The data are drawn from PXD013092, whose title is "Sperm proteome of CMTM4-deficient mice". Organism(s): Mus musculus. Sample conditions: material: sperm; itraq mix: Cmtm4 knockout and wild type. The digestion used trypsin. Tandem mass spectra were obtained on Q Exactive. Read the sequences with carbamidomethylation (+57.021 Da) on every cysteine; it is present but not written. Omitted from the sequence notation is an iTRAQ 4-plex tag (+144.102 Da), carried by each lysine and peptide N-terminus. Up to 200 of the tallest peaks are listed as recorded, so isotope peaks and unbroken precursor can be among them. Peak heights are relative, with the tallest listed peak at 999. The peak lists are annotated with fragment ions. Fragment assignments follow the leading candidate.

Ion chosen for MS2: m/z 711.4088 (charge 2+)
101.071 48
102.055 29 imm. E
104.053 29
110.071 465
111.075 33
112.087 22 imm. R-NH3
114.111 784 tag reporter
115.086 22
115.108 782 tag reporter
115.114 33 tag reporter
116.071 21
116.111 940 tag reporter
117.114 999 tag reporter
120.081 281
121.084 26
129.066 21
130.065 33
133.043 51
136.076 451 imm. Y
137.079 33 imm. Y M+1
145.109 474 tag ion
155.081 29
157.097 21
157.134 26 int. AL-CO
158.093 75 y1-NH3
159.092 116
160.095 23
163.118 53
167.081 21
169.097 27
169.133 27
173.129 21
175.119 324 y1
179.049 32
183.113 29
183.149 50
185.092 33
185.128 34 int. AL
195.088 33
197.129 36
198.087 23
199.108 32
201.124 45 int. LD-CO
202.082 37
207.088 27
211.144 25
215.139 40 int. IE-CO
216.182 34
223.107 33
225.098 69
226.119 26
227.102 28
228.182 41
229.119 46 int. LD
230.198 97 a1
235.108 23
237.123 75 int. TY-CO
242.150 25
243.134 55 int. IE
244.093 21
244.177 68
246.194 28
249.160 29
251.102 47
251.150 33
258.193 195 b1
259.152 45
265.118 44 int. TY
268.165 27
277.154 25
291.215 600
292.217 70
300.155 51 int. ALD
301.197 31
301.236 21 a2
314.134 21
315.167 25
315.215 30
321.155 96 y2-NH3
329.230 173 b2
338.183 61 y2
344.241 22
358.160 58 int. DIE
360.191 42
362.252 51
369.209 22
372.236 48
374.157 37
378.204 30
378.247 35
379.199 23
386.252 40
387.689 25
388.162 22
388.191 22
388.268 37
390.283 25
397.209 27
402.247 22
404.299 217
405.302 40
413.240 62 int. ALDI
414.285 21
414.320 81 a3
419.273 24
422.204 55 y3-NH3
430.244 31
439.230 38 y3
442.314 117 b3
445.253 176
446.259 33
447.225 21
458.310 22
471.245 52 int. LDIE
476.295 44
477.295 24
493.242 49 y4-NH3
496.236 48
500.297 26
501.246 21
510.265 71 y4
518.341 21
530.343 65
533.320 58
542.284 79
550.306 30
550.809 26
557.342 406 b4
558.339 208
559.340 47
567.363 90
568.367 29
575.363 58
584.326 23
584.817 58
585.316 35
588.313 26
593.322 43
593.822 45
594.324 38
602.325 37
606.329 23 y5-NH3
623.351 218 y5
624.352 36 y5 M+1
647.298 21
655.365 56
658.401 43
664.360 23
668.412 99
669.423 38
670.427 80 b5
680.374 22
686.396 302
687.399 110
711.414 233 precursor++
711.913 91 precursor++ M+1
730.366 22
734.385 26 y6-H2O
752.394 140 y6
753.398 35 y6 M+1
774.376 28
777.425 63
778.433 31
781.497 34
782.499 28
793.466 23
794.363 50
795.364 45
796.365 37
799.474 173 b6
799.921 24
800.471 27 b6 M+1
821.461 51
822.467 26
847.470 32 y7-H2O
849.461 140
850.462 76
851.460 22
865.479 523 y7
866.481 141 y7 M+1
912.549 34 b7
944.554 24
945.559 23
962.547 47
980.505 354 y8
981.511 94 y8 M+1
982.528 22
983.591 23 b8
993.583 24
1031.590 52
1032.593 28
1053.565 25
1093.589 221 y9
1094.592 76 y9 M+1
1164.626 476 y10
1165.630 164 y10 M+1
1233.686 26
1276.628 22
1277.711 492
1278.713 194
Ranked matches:
1) LALDIEIATYR	50%
2) LALDLEIATYR	50%